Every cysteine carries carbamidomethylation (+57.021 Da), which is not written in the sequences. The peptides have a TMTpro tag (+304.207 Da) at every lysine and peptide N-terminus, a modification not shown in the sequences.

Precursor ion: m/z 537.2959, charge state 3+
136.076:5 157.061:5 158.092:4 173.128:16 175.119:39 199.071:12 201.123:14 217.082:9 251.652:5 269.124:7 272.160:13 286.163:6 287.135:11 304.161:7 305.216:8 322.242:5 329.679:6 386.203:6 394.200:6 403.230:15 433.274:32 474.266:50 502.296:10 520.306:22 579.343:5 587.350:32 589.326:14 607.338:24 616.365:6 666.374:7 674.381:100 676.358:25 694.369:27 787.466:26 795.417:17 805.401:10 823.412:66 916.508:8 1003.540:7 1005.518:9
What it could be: {"QSSSEISLAVER": 0.99}
Modifications: only the fixed ones
Molecular formula: C61[13C]7H117N17[15N]2O25
Theoretical neutral mass: 1608.8644 Da
Precursor mass error: +0.9 ppm
Bonds covered: 11 of 11
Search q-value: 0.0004
Protein match: Protein PRRC2A (PRRC2A, P48634)
Position in protein: 455-466
Residues the ladder does not order: none
Matched peaks: {"y6+": 674.381, "b5+": 823.412, "y4+": 474.266, "y1+": 175.119, "b1+": 433.274, "y5+": 587.350, "b4+": 694.369, "y7+": 787.466, "b4-H2O+": 676.358, "b3+": 607.338, "b2+": 520.306, "a5+": 795.417, "internal IS-CO": 173.128, "y3+": 403.230, "internal IS": 201.123, "b3-H2O+": 589.326, "internal SLA": 272.160, "internal SE-H2O": 199.071, "y2-NH3+": 287.135, "b5-H2O+": 805.401, "b2-H2O+": 502.296, "b7-H2O+": 1005.518, "internal SE": 217.082, "y8+": 916.508, "cleaved tag": 305.216, "y2+": 304.161, "a4+": 666.374, "y9+": 1003.540, "y3-NH3+": 386.203, "a3+": 579.343, "y1-NH3+": 158.092}

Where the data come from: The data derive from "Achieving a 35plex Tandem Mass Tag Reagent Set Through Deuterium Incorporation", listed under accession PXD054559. Sample organism: Homo sapiens. Proteins were subjected to digestion with trypsin. For these spectra the fragmentation method was HCD.